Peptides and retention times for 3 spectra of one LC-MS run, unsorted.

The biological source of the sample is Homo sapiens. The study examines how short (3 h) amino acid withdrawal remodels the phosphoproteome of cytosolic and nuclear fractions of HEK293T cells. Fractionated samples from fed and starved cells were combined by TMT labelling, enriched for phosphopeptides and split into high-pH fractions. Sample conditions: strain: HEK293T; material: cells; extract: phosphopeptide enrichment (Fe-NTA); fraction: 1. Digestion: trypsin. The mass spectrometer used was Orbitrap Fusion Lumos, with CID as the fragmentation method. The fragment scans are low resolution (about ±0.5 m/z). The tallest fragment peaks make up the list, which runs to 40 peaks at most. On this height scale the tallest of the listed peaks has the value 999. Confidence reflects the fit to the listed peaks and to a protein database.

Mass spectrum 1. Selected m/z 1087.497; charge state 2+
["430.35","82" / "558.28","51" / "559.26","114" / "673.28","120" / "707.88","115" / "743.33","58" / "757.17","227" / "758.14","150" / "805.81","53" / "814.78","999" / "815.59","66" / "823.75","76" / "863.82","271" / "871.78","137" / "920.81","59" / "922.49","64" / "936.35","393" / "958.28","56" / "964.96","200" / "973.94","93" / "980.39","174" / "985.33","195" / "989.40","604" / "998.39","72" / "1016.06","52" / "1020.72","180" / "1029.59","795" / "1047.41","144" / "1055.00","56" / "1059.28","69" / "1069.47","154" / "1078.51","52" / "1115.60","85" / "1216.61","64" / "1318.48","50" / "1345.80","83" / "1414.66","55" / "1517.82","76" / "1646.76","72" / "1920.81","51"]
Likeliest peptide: (+229.16)-AEEAQK(+229.16)TES(+79.97)VDNEGE, 0.98
Ion assignments: b2 (430.35); b3 (559.26); b8²⁺ (673.28); b9-H3PO4²⁺ (707.88); b9²⁺ or b10-H3PO4²⁺ (757.17); b11-H3PO4²⁺ (814.78); y13-H3PO4²⁺ (823.75); y13-H2O²⁺ or b11²⁺ (863.82); b12-H3PO4²⁺ (871.78); b13-H3PO4²⁺ (936.35); y8 (958.28); b14-H3PO4²⁺ (964.96); b13²⁺ (985.33); y9 (1059.28); parent-H2O²⁺ (1078.51); b6 (1115.60); b7 (1216.61); y10-H3PO4 (1318.48); b8 (1345.80); b9-H3PO4 (1414.66); y12-H3PO4 (1517.82); y13-H3PO4 (1646.76)
Retention time: 31.5 min

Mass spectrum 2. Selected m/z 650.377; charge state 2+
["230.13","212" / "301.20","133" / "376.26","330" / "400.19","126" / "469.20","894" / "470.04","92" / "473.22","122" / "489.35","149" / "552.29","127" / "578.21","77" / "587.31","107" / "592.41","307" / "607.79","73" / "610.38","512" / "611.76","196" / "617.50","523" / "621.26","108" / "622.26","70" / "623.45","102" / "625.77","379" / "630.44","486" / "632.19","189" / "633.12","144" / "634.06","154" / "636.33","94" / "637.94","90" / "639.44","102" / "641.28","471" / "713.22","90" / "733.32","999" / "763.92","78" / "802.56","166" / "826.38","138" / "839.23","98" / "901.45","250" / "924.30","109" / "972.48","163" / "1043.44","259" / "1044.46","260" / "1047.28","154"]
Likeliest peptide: (+229.16)-AVS(+79.97)PFLK(+229.16), 0.99
Ion assignments: b1 (301.20); y1 (376.26); b2 (400.19); b3-H3PO4 (469.20); b3-H3PO4 isotope (470.04); y2 (489.35); y3 (636.33); parent-H2O²⁺ (641.28); y4 (733.32); y5-H3PO4 (802.56); y6-H3PO4 (901.45)
Retention time: 85.2 min

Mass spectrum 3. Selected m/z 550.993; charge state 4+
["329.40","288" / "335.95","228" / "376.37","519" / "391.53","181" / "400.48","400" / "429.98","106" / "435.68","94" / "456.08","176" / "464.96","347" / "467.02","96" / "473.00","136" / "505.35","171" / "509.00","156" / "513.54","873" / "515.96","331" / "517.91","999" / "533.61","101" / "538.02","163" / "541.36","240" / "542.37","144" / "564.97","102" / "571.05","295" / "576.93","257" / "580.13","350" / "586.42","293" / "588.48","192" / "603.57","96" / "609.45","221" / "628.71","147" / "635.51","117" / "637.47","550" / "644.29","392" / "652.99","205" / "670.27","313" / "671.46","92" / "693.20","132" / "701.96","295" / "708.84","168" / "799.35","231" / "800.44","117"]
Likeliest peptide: (+229.16)-VPDEEENEES(+79.97)DNEK(+229.16), 0.99
Ion assignments: b1 (329.40); y1 (376.37); y2 (505.35); y6²⁺ (515.96); b3 (541.36); y7²⁺ (580.13); b8²⁺ (586.42); y8-H3PO4²⁺ (588.48); y8²⁺ (637.47); y9-H3PO4²⁺ (652.99); b4 (670.27); b4 isotope (671.46); y9²⁺ (701.96); b5 (799.35); b5 isotope (800.44)
Retention time: 36.9 min